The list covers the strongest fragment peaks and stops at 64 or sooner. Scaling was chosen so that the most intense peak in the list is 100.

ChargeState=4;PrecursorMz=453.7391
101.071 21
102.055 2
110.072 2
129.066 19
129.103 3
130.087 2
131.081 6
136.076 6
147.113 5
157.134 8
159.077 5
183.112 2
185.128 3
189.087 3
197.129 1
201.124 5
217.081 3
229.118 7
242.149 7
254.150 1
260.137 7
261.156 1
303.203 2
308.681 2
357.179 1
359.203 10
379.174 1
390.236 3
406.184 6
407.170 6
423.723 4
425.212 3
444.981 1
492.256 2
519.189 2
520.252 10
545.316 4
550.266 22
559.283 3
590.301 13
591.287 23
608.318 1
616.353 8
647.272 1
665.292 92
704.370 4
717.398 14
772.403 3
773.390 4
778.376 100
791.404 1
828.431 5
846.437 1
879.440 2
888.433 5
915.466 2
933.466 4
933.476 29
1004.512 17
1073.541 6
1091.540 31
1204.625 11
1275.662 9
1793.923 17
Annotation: 147.113 y1 +K; 261.156 y3 +GG; 131.081 y3^2; 545.316 y5 +QR; 616.353 y6 +A; 308.681 y6^2; 717.398 y7 +T; 359.203 y7^2; 846.437 y8 +E; 423.723 y8^2; 933.476 y9 +S; 1004.512 y10 +A; 1091.540 y11 +S; 1204.625 y12 +L; 1275.662 y13 +A; 608.318 b6; 129.103 y1-18; 130.087 y1-17; 828.431 y8-18; 915.466 y9-18; 1073.541 y11-18; 406.184 b4-18; 407.170 b4-17; 520.252 b5-17; 260.137 b5-18^2; 590.301 b6-18; 591.287 b6-17; 704.370 b7-17; 791.404 b8-17; 101.071 a1; 157.134 LA-28 internal; 159.077 AS internal; 183.112 LS-18 internal; 185.128 LA internal; 189.087 SE-28 internal; 201.124 LS internal; 217.081 SE internal; 102.055 E immonium; 110.072 H immonium
Assignment: QASHLALSASETAQRGGK
Certainty: very high, 99%
PTMs: none
Molecular formula: C74H126N26O27
Precursor mass error: -0.7 ppm
Matched intensity: 49%
Backbone bonds with an ion: 11 of 17
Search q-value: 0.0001
Source protein: Methyl-accepting chemotaxis protein I (tsr, P02942)
Protein positions: 325-342
Taxon: Escherichia coli
Observed mass: 1810.927 Da

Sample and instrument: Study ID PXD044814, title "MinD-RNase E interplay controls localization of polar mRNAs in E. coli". Organism of origin: Escherichia coli. The peptides come from proteins digested with trypsin. The instrument was Q Exactive Plus. Note that fragments of known charge are reported as if singly charged.